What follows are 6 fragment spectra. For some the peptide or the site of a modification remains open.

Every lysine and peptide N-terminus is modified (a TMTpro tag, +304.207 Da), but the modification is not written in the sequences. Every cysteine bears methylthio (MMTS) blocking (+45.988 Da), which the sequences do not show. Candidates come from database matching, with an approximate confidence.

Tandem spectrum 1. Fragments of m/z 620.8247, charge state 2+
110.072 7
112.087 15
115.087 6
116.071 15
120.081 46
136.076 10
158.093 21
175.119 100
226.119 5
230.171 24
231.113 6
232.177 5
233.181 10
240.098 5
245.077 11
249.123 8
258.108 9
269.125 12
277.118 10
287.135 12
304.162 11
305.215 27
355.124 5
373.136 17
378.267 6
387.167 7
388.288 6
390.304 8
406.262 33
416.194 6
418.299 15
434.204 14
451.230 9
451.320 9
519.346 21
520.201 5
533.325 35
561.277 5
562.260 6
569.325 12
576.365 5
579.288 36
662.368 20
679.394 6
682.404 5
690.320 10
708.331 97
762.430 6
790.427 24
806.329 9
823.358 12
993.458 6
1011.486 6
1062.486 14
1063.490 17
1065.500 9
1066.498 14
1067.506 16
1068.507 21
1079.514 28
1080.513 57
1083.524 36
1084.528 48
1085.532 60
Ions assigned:
- y1 +R, 175.119
- y2 +E, 304.162
- y3 +F, 451.230
- y4 +Q, 579.288
- y5 +E, 708.331
- y6 +D, 823.358
- b1 +L, 418.299
- b2 +D, 533.325
- b3 +E, 662.368
- b4 +Q, 790.427
- y1-NH3, 158.093
- y2-NH3, 287.135
- y3-NH3, 434.204
- y4-H2O, 561.277
- y4-NH3, 562.260
- y5-H2O, 690.320
- y6-NH3, 806.329
- a1, 390.304
- a4, 762.430
- int EQ-H2O, 240.098
- int DE, 245.077
- int FE-CO, 249.123
- int EQ, 258.108
- int FE, 277.118
- int DEQ-H2O, 355.124
- int DEQ, 373.136
- int DEQF, 520.201
- imm(R-NH3), 112.087
- imm(F), 120.081
- whole tag, 305.215
Best match: LDEQFER (likely, 70%); else DLEQFER (long shot, 5%)
These differ by one swap of neighbours.
Neutral mass: 1239.635 Da

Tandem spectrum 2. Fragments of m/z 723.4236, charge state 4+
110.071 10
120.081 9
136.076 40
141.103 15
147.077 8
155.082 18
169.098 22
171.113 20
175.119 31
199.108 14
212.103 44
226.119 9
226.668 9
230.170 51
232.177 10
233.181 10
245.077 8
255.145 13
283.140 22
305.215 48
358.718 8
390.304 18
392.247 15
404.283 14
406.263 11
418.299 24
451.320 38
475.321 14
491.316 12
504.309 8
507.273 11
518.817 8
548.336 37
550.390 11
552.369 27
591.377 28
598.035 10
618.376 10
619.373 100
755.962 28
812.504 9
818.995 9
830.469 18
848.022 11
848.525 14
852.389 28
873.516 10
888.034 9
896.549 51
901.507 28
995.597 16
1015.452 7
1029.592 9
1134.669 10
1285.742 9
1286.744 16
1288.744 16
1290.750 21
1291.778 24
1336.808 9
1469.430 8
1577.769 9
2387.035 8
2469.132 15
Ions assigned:
- y1 +R, 175.119
- y11^2, 755.962
- y11^3, 504.309
- y12^2 +L, 812.504
- y13^2 +A, 848.022
- y14^2 +P, 896.549
- y14^3, 598.035
- y16^2 +PT, 995.597
- b1 +S, 392.247
- b2 +V, 491.316
- b3 +G, 548.336
- b4 +A, 619.373
- b7 +PGG, 830.469
- b8 +A, 901.507
- y7-NH3^2, 591.377
- y14-NH3^2, 888.034
- a8, 873.516
- int PGG, 212.103
- int GAP, 226.119
- int GAPG, 283.140
- whole tag, 305.215
- y13^2 isotope, 848.525
Best match: SVGAPGGAPTPALGPSAPQKPLRR (very likely, 90%)
Molecular formula: C116[13C]14H218N34[15N]4O35 | Error: -5.0 ppm | Bonds covered: 11 of 23 | Neutral mass: 2889.665 Da

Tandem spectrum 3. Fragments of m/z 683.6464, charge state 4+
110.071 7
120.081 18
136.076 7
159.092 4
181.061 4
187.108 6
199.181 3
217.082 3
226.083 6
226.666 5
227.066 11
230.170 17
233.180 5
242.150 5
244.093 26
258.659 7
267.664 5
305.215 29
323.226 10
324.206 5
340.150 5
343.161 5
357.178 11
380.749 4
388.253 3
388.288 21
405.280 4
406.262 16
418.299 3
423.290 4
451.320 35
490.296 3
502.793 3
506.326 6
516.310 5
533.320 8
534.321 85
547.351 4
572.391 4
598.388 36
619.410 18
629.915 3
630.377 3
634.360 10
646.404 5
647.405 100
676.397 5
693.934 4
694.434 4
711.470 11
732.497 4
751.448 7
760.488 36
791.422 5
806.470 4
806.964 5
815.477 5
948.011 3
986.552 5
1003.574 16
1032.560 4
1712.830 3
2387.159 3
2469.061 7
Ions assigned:
- y1 +K, 451.320
- y2 +F, 598.388
- y3 +L, 711.470
- y4^2 +K, 572.391
- y6^2 +EN, 693.934
- y7^2 +D, 751.448
- y8^2 +Q, 815.477
- y11^2 +QDV, 986.552
- b1 +T, 406.262
- b2 +Q, 534.321
- b3 +L, 647.405
- b4 +L, 760.488
- b6 +QD, 1003.574
- y8-H2O^2, 806.470
- y8-NH3^2, 806.964
- b2-H2O, 516.310
- b3-NH3, 630.377
- a2, 506.326
- a3, 619.410
- a4, 732.497
- int QL, 242.150
- int QD, 244.093
- int QDV, 343.161
- int LQD, 357.178
- int NK, 547.351
- int ENK, 676.397
- int DENK, 791.422
- imm(F), 120.081
- whole tag, 305.215
- y6^2 isotope, 694.434
Best match: TQLLQDVQDENKLFK (near certain, 99%)
Molecular formula: C104[13C]21H206N24[15N]6O36 | Error: -6.3 ppm | Bonds covered: 12 of 14 | Neutral mass: 2730.556 Da

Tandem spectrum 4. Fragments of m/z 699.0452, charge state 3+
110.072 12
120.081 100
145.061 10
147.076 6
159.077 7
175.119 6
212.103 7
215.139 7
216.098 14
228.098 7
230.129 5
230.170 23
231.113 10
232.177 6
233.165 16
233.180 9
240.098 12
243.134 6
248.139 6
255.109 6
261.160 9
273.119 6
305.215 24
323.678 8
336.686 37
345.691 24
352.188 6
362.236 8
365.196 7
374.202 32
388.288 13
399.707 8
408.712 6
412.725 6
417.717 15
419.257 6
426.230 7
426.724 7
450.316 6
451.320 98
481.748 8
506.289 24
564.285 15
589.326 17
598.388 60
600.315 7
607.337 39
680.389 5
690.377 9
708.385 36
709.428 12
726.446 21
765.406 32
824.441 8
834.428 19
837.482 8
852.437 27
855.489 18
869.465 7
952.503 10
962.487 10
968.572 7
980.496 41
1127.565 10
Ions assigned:
- y1 +K, 451.320
- y2 +F, 598.388
- y3 +Q, 726.446
- y4 +E, 855.489
- y5 +L, 968.572
- b1 +G, 362.236
- b2 +G, 419.257
- b3 +S, 506.289
- b4 +T, 607.337
- b5 +T, 708.385
- b6 +G, 765.406
- b7 +S, 852.437
- b8 +Q, 980.496
- b9 +F, 1127.565
- y4-H2O, 837.482
- b4-H2O, 589.326
- b5-H2O, 690.377
- b7-H2O, 834.428
- b8-H2O, 962.487
- a5, 680.389
- a7, 824.441
- a8, 952.503
- int GS, 145.061
- int TG, 159.077
- int LE-CO, 215.139
- int SQ, 216.098
- int FL-CO, 233.165
- int LE, 243.134
- int GSQ-H2O, 255.109
- int FL, 261.160
- int GSQ, 273.119
- imm(F), 120.081
- whole tag, 305.215
Best match: GGSTTGSQFLEQFK (near certain, 99%)
Molecular formula: C81[13C]14H149N19[15N]4O29 | Error: -5.0 ppm | Bonds covered: 13 of 13 | Neutral mass: 2094.114 Da

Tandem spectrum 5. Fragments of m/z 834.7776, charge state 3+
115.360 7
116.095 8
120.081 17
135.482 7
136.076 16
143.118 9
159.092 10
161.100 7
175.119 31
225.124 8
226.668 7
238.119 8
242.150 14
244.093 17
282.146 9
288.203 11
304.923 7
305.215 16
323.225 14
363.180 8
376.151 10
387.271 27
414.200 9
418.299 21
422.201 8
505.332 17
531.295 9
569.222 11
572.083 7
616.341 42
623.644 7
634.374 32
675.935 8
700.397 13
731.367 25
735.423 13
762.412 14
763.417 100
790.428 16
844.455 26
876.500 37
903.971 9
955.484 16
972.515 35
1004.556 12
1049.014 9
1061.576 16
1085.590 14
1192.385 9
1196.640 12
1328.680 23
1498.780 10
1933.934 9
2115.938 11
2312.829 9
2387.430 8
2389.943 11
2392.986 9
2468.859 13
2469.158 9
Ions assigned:
- y1 +R, 175.119
- y2 +L, 288.203
- y3 +V, 387.271
- y5 +ND, 616.341
- y6 +D, 731.367
- y7 +L, 844.455
- y8 +Q, 972.515
- y9 +L, 1085.590
- y11 +DQ, 1328.680
- y13 +GL, 1498.780
- b1 +L, 418.299
- b2 +S, 505.332
- b3 +E, 634.374
- b4 +E, 763.417
- b5 +L, 876.500
- b6 +Q, 1004.556
- b7 +G, 1061.576
- y8-NH3, 955.484
- y10-NH3, 1196.640
- a4, 735.423
- int LQ, 242.150
- int DQ, 244.093
- int QGLD, 414.200
- whole tag, 305.215
Best match: LSEELQGLDQLQLDNDVLR (near certain, 99%)
Molecular formula: C101[13C]7H181N27[15N]2O38 | Error: -7.5 ppm | Bonds covered: 16 of 18 | Neutral mass: 2501.311 Da

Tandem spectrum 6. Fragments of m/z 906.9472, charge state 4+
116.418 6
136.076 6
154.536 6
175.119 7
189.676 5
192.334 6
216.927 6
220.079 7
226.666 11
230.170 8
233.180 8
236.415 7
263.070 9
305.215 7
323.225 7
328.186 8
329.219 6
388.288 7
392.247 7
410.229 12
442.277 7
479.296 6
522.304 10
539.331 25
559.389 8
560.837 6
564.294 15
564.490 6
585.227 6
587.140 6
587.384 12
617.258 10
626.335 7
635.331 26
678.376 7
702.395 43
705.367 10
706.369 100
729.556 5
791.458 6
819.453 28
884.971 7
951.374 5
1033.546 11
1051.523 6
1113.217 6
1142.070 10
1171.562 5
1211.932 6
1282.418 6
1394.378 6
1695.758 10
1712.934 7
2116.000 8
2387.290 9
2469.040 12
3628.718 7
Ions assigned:
- y1 +R, 175.119
- y4 +PLG, 442.277
- y5 +P, 539.331
- y6 +Y, 702.395
- y9 +FSD, 1051.523
- b1 +S, 392.247
- b3 +GD, 564.294
- b4 +A, 635.331
- b5 +A, 706.369
- b6 +I, 819.453
- b8 +VD, 1033.546
- y5-NH3, 522.304
- y15-CH4SO, 1695.758
- a5, 678.376
- a6, 791.458
- int DM(ox), 263.070
- int IVD, 328.186
- int PGK, 587.384
- imm(Y), 136.076
- whole tag, 305.215
Best match: SGDAAIVDM(ox)VPGKPM(ox)CVESFSDYPPLGR (very likely, 90%)
Molecular formula: C145[13C]14H252N34[15N]4O49S4 | Error: -0.9 ppm | Bonds covered: 11 of 27 | Neutral mass: 3623.760 Da

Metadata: Sample organism: Homo sapiens. Conditions of this sample: strain: LNCaP; material: nuclear lysate. Enzymatic digestion was performed using trypsin. Instrument = Orbitrap Exploris 480; fragmentation = HCD.